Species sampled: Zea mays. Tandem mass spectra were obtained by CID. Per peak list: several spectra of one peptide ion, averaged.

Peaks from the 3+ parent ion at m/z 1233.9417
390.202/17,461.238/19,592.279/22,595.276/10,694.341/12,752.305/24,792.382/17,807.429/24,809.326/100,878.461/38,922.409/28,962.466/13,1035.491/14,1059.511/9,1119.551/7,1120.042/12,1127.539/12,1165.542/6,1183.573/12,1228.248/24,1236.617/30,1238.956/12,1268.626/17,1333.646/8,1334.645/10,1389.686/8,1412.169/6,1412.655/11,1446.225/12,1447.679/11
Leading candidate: ETHNLVLAPEDTYVGGQVSNLQVAELIGC(cam)MATNR, fairly confident, 90%
Chemical formula: C157H255N45O54S2
Monoisotopic mass: 3698.8032 Da
Matched intensity: 79%
Order not shown by the fragments: E1-L5, P9-V14, G15-V18, S19-L21, V23-A24, T32-R34
Peak annotations:
- y3, 390.202
- y4, 461.238
- y5, 592.279
- b5, 595.276
- b6, 694.341
- y6, 752.305
- b7, 807.429
- y7, 809.326
- b8, 878.461
- y8, 922.409
- b18 2+, 962.466
- y9, 1035.491
- y20 2+, 1059.511
- b21 2+, 1119.551
- b21 2+ iso1, 1120.042
- b22 2+, 1183.573
- prec-NH3 3+, 1228.248
- b24 2+, 1268.626
- y12, 1334.645
- b26 2+, 1389.686
- b27 2+, 1446.225